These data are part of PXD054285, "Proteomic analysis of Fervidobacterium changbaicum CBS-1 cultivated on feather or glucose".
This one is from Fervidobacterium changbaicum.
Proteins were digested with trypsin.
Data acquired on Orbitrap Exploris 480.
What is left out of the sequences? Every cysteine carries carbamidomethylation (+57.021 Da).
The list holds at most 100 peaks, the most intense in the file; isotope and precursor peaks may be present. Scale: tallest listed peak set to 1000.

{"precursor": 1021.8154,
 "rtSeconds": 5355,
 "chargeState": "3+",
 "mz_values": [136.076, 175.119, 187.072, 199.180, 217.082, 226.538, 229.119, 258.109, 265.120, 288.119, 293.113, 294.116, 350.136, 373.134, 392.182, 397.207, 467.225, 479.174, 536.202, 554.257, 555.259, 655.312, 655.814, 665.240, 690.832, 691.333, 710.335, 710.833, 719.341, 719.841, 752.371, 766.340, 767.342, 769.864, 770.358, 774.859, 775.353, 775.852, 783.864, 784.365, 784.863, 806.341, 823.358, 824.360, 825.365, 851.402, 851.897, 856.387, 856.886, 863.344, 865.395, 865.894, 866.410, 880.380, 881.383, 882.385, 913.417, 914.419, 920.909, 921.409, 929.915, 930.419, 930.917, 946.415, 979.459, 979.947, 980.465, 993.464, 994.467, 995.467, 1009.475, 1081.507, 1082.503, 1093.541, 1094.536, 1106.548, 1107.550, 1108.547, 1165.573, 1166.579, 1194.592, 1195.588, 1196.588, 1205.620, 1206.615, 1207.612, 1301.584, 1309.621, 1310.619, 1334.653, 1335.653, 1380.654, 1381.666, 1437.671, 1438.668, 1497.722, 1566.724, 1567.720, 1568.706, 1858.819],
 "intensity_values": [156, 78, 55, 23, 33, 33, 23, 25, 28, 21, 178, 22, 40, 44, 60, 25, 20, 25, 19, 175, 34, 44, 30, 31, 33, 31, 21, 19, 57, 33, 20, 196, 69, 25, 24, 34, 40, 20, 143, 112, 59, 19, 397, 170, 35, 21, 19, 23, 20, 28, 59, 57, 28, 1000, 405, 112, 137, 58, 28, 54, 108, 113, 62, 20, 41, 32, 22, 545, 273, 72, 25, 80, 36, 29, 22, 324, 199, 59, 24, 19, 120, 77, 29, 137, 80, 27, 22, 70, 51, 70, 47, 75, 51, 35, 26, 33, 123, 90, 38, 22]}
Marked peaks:
mz,ion
175.119,y1 +R
467.225,y3 +YE
554.257,y4 +S
823.358,y7 +GPD
880.380,y8 +G
993.464,y9 +I
1106.548,y10 +I
1205.620,y11 +V
1334.653,y12 +E
1497.722,y13 +Y
217.082,b2 +TD
288.119,b3 +A
913.417,b9
1081.507,b11 +PA
1194.592,b12 +I
1309.621,b13 +D
655.312,b13 2+
1380.654,b14 +A
690.832,b14 2+
1437.671,b15 +G
719.341,b15 2+
1566.724,b16 +E
783.864,b16 2+
865.395,b17 2+ +Y
1858.819,b18 +E
929.915,b18 2+
979.459,b19 2+ +V
710.335,b15-H2O 2+
774.859,b16-H2O 2+
775.353,b16-NH3 2+
856.387,b17-H2O 2+
920.909,b18-H2O 2+
921.409,b18-NH3 2+
187.072,int DA
229.119,int ID
258.109,int AGE
265.120,int EY-CO
293.113,int EY
350.136,int GEY
373.134,int DAGE
392.182,int YEV
397.207,int PAID
479.174,int GEYE
136.076,imm Y
294.116,int EY iso1
555.259,y4 iso1
655.814,b13 2+ iso1
691.333,b14 2+ iso1
710.833,b15-H2O 2+ iso1
719.841,b15 2+ iso1
775.852,b16-NH3 2+ iso1
784.365,b16 2+ iso1
784.863,b16 2+ iso2
824.360,y7 iso1
825.365,y7 iso2
856.886,b17-H2O 2+ iso1
865.894,b17 2+ iso1
881.383,y8 iso1
882.385,y8 iso2
914.419,b9 iso1
930.419,b18 2+ iso1
930.917,b18 2+ iso2
994.467,y9 iso1
995.467,y9 iso2
1082.503,b11 iso1
1107.550,y10 iso1
1108.547,y10 iso2
1195.588,b12 iso1
1196.588,b12 iso2
1206.615,y11 iso1
1207.612,y11 iso2
1310.619,b13 iso1
1335.653,y12 iso1
1381.666,b14 iso1
1438.668,b15 iso1
1567.720,b16 iso1
Interpretation: TDANGVAHFPAIDAGEYEVIIGGPDSYER [0.98]
Formula: C135H199N35O47
Theoretical neutral mass: 3062.4258 Da
Explained intensity: 90%
Species: Fervidobacterium changbaicum